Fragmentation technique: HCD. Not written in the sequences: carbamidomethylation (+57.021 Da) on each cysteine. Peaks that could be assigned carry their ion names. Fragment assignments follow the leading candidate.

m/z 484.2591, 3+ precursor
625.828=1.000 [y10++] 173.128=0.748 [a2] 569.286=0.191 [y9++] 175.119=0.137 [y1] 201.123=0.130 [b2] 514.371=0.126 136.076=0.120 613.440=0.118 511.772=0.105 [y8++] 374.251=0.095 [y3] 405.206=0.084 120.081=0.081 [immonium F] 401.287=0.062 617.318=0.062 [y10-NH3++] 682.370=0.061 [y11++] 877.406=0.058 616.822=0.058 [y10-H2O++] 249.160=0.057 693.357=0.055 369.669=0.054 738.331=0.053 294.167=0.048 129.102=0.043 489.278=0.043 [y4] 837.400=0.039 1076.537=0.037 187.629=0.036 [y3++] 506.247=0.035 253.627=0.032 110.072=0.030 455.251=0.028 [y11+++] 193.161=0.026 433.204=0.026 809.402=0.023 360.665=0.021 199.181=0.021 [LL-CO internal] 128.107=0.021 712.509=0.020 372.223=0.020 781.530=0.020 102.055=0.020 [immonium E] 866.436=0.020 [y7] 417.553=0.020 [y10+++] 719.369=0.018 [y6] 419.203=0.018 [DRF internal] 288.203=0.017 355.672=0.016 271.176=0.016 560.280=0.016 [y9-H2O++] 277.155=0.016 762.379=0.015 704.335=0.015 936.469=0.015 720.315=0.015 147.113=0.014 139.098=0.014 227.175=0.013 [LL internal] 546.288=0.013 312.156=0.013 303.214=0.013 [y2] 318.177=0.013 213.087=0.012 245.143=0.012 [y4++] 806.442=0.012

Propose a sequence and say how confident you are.
SLLDRFTEDAKR (99%)